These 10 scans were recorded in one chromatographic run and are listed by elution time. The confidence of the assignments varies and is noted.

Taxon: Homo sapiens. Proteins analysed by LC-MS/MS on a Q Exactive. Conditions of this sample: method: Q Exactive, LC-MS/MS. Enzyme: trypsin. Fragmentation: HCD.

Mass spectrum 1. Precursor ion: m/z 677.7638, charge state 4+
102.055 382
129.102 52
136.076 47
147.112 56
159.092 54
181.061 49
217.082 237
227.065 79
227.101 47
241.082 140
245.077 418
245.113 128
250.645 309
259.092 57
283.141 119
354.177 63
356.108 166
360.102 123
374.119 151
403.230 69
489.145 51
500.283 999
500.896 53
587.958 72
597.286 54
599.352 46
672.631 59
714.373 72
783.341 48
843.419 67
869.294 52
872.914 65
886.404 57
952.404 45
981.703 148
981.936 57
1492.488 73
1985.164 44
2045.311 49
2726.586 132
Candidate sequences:
  DEDEEDEEDKEEDEEEDVPGQAK, good, 90%
Bonds covered: 10 of 22
Interpreted peaks:
Imm-E: 102.055
y1-H2O: 129.102
y1: 147.112
a2: 217.082
b2-H2O: 227.065
int EE-H2O: 241.082
b2: 245.077
y5++: 250.645
int EE: 259.092
int PGQ: 283.141
int PGQA: 354.177
int EDE-H2O: 356.108
b3: 360.102
int EDE: 374.119
y4: 403.230
b4: 489.145
y5: 500.283
y6: 599.352
y7: 714.373
y8: 843.419
b12: 1492.488

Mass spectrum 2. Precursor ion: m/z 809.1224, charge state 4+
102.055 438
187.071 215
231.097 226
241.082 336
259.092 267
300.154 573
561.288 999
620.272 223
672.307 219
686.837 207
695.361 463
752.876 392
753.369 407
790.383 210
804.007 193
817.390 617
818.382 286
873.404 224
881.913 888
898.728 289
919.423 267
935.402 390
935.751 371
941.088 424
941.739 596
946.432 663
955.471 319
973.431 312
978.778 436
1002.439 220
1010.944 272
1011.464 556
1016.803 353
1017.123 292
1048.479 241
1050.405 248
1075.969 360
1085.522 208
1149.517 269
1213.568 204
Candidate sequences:
  ADLLQREEEEEEEEDQEGDRETTIRGK, good, 90%
Bonds covered: 10 of 26
Interpreted peaks:
Imm-E: 102.055
b2: 187.071
int ET: 231.097
int EE-H2O: 241.082
int EE: 259.092
b3: 300.154
y12-NH3++: 686.837
y12++: 695.361
y13++: 752.876
y14++: 817.390
y15-NH3++: 873.404
y15++: 881.913
y23+++: 941.088
y16++: 946.432
b8: 955.471
y24+++: 978.778
y17-NH3++: 1002.439
y17++: 1010.944
b10: 1213.568
Probable second peptide in the scan: PFM(ox)LDEEGDTQTEETQPSETK (3+, m/z 810.02): y5 561.288, b5 620.272, y9 1048.479, b9 1050.405

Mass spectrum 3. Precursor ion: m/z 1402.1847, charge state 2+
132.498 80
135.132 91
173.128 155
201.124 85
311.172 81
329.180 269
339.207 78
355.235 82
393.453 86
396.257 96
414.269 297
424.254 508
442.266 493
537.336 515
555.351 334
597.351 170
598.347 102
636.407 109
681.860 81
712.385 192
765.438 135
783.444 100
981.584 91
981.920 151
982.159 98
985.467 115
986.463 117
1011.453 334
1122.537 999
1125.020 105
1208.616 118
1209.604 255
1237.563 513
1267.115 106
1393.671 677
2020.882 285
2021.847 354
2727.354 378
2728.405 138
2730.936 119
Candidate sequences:
  TVAGIIVEPIQSEGGDN(deam)HASDDFFRK, good, 90%
Bonds covered: 10 of 25
Interpreted peaks:
a2: 173.128
b2: 201.124
b4-H2O: 311.172
b4: 329.180
int AGII: 355.235
a5: 414.269
b5-H2O: 424.254
b5: 442.266
b6-H2O: 537.336
b6: 555.351
y4: 597.351
b7-H2O: 636.407
y5: 712.385
b8-H2O: 765.438
y8: 985.467
y8 13C: 986.463
y9: 1122.537
y20++: 1125.020
y10: 1237.563
precursor-NH3++: 1393.671
y18: 2020.882

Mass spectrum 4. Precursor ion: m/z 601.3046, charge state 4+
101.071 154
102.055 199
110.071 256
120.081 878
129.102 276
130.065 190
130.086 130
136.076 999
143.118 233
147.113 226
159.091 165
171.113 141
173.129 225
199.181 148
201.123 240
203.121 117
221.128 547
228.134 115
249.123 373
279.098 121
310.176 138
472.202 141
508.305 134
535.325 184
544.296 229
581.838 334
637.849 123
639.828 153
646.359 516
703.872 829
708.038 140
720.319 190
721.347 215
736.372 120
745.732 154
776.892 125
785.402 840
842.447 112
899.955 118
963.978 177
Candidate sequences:
  TFVQEDIYDEFVERSVARAK, good, 90%
Bonds covered: 9 of 19
Interpreted peaks:
Imm-Q: 101.071
Imm-E: 102.055
Imm-F: 120.081
y1-H2O: 129.102
y1-NH3: 130.086
Imm-Y: 136.076
int VA-CO: 143.118
y1: 147.113
int VA: 171.113
y2-NH3: 201.123
a2: 221.128
int VQ: 228.134
b2: 249.123
int YD: 279.098
int VQED: 472.202
y9++: 508.305
y10++: 581.838
y11-NH3++: 637.849
y11++: 646.359
y12++: 703.872
b6: 720.319
y13-NH3++: 776.892
y13++: 785.402
y16++: 963.978

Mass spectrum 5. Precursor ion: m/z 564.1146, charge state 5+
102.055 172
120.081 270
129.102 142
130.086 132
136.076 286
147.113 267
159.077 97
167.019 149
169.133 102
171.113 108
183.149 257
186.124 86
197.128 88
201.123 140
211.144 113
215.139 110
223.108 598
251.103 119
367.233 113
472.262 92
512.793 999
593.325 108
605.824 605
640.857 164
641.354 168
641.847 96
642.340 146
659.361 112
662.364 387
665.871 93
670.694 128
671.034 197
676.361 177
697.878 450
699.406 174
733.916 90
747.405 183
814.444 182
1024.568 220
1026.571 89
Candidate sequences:
  IPVGPETLGRIM(ox)NVIGEPIDERGPIK, good, 90%
Bonds covered: 12 of 25
Interpreted peaks:
Imm-E: 102.055
y1-H2O: 129.102
y1-NH3: 130.086
y1: 147.113
int PV-CO: 169.133
int LG: 171.113
a2: 183.149
int PV: 197.128
b2: 211.144
int TL: 215.139
b4: 367.233
y9++: 512.793
b6: 593.325
y11++: 605.824
b12++: 640.857
b12++ 13C: 641.354
y12++: 662.364
y18+++: 670.694
y18+++ 13C: 671.034
b7-H2O: 676.361
b13++: 697.878
y6: 699.406
b14++: 747.405
y7: 814.444
y9: 1024.568

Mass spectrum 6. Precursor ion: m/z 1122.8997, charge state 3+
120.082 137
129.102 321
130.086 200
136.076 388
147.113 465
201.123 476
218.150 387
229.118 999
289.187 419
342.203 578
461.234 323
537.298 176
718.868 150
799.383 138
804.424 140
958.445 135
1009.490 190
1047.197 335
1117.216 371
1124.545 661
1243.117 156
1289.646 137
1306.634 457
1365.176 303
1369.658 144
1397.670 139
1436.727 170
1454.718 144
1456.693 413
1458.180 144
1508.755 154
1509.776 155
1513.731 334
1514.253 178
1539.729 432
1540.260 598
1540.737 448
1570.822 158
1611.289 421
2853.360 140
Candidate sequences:
  VEIIANDQGN(deam)RTTPSYVAFTDTERLIGDAAK, tentative, 50%
  VEIIANDQ(deam)GNRTTPSYVAFTDTERLIGDAAK, speculative, 35%
These differ only in where the modification sits.
Interpreted peaks for the first candidate:
Imm-F: 120.082
y1-H2O: 129.102
y1-NH3: 130.086
Imm-Y: 136.076
y1: 147.113
a2: 201.123
y2: 218.150
b2: 229.118
y3: 289.187
b3: 342.203
y5: 461.234
y10++: 537.298
y13++: 718.868
b15++: 799.383
precursor-NH3+++: 1117.216
y12: 1289.646
y24++: 1306.634
y13: 1436.727
y27++: 1456.693
b28++: 1539.729

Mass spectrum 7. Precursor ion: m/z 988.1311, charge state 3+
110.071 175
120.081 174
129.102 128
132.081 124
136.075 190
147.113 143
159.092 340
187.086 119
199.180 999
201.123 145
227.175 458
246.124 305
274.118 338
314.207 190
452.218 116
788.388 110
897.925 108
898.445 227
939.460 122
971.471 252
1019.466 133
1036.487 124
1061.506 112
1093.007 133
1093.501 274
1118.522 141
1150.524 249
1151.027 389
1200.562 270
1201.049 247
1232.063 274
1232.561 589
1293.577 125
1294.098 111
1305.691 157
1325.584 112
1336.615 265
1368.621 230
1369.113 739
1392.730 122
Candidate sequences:
  LISWYDNEFGYSNRVVDLMAHM(ox)ASK, good, 85%
Bonds covered: 11 of 24
Interpreted peaks:
Imm-H: 110.071
Imm-F: 120.081
y1-H2O: 129.102
Imm-Y: 136.075
y1: 147.113
Imm-W: 159.092
a2: 199.180
int IS: 201.123
b2: 227.175
int SW-CO: 246.124
int SW: 274.118
b3: 314.207
y4: 452.218
y16++: 897.925
y17++: 971.471
y9: 1019.466
y19++: 1093.007
y19++ 13C: 1093.501
y10: 1118.522
y20++: 1150.524
y20++ 13C: 1151.027
y11-NH3: 1200.562
y21++: 1232.063
y21++ 13C: 1232.561
y23-CH4SO++: 1336.615
y23++: 1368.621

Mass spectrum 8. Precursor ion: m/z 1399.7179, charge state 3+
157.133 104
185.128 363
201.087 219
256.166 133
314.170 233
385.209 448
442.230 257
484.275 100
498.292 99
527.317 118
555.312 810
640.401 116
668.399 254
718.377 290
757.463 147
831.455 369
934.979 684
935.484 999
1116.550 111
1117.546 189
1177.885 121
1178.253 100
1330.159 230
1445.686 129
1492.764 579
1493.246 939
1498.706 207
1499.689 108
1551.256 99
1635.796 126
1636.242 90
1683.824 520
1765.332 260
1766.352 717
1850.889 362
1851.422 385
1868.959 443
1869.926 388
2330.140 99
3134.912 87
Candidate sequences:
  AIAELGIYPAVDPLDSTSRIMDPNIVGSEHYDVARGVQK, good, 90%
Bonds covered: 12 of 38
Interpreted peaks:
a2: 157.133
b2: 185.128
int AE: 201.087
b3: 256.166
int IAE: 314.170
b4: 385.209
b5: 498.292
a6: 527.317
b6: 555.312
a7: 640.401
b7: 668.399
y7: 757.463
b8: 831.455
y17++: 934.979
y17++ 13C: 935.484
y24++: 1330.159
y13: 1445.686
y27++: 1492.764
y31++: 1683.824
y17: 1868.959

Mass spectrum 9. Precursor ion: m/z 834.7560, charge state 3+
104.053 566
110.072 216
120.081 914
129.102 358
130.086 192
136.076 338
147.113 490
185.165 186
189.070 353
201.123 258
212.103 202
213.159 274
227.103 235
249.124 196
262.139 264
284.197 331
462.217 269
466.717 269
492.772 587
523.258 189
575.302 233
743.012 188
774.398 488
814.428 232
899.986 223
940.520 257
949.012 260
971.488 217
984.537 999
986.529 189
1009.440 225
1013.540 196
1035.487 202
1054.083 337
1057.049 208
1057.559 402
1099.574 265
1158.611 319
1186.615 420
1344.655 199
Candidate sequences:
  MGSNSEVARLLASSDPLAQIAEDK, firm, 99%
Bonds covered: 14 of 23
Interpreted peaks:
Imm-M: 104.053
y1-H2O: 129.102
y1-NH3: 130.086
y1: 147.113
b2: 189.070
y2: 262.139
y4: 462.217
b9++: 466.717
y9++: 492.772
b10++: 523.258
y5: 575.302
y7: 774.398
y18-NH3++: 940.520
y18++: 949.012
y9: 984.537
y19++: 1013.540
y20++: 1057.049
y20++ 13C: 1057.559
y10: 1099.574
b11: 1158.611
y13: 1344.655

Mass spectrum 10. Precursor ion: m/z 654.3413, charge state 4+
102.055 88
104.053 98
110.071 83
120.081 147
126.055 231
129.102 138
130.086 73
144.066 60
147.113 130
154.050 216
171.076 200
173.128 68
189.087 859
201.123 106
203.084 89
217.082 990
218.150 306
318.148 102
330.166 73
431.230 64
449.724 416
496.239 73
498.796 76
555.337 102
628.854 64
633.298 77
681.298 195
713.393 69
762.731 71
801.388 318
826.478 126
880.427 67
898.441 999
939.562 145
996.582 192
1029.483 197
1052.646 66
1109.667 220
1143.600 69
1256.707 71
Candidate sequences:
  SEISGDLARLILGLM(ox)MPPAHYDAK, good, 85%
Bonds covered: 9 of 23
Interpreted peaks:
Imm-E: 102.055
Imm-M: 104.053
Imm-H: 110.071
y1-H2O: 129.102
y1-NH3: 130.086
y1: 147.113
a2: 189.087
y2-NH3: 201.123
b2: 217.082
y2: 218.150
int GLM(ox): 318.148
b3: 330.166
int LGLM(ox): 431.230
y8++: 449.724
y4: 496.239
y5: 633.298
int PPAHYD: 681.298
y7: 801.388
y8-H2O: 880.427
y8: 898.441
y9: 1029.483